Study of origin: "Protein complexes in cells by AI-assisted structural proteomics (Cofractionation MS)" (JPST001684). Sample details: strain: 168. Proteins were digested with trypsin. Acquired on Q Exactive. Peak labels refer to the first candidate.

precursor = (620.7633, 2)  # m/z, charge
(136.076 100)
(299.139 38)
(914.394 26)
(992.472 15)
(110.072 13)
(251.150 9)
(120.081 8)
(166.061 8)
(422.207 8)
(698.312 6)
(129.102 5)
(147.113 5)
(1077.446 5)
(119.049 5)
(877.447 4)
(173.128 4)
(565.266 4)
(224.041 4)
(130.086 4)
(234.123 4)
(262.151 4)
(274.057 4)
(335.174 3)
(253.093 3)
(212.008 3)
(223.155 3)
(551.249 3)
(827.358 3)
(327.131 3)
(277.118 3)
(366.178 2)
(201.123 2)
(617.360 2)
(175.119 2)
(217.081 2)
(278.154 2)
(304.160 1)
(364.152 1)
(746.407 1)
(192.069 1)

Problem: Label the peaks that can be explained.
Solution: 120.081 imm F; 129.102 y1-H2O; 130.086 y1-NH3; 136.076 imm Y; 147.113 y1; 217.081 SE internal; 277.118 EF internal; 278.154 y2; 299.139 a2; 327.131 b2; 335.174 y3; 364.152 SEF internal; 422.207 y4; 551.249 y5; 698.312 y6; 827.358 y7; 914.394 y8; 1077.446 y9

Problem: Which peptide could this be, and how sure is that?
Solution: YYSEFESGMK
How sure: 0.99

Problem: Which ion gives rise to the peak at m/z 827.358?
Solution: The identity of the m/z 827.358 peak is y7: the last 7 residues (EFESGMK), charge 1+.

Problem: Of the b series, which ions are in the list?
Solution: b2.

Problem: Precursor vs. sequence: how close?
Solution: Compared with the calculated m/z (620.7632), the error amounts to +0.2 ppm.

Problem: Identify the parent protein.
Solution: Pyruvate carboxylase (pyc, Q9KWU4), residues 814 to 823.